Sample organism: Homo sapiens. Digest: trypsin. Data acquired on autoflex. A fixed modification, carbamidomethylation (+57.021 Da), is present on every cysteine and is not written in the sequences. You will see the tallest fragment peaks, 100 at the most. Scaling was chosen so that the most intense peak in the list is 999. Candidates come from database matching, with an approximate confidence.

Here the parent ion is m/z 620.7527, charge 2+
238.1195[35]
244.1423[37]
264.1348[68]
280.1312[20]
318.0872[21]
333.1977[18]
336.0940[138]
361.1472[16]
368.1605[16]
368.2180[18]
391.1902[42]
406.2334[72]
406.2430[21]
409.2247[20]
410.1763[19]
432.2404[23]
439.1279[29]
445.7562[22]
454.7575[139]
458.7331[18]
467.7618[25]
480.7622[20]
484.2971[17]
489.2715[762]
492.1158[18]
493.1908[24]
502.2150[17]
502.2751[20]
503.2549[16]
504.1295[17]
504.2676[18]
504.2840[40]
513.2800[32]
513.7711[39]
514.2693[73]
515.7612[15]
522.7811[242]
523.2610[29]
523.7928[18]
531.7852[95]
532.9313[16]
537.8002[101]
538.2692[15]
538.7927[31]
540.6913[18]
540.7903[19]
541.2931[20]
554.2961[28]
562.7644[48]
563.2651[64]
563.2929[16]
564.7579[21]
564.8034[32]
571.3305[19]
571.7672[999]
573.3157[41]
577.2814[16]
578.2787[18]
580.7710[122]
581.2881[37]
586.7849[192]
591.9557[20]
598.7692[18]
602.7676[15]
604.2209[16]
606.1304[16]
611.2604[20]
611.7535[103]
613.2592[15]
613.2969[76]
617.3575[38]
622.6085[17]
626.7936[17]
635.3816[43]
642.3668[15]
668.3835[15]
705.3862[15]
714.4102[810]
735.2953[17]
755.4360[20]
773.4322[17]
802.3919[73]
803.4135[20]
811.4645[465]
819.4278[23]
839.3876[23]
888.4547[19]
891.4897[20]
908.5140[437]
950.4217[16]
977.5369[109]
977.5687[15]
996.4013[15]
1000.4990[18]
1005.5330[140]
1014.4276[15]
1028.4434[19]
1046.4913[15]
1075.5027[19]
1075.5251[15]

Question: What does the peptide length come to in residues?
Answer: It contains 9 residues.

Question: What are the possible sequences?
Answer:
1. RS[Phospho]DS[Phospho]LLSFR (prob. 85%)

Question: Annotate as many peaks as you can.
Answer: 409.2247 y3, 439.1279 b3, 504.2840 y4-H2O, 571.7672 precursor-H3PO4(2+), 606.1304 b4, 611.7535 precursor-H2O(2+), 635.3816 y5, 802.3919 y6, 819.4278 y7-H3PO4

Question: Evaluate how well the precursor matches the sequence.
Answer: The error is -11.4 ppm, given a calculated m/z of 620.7598.

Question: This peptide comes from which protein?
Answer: Cdc42 effector protein 1 (CDC42EP1, Q00587), residues 189 to 197.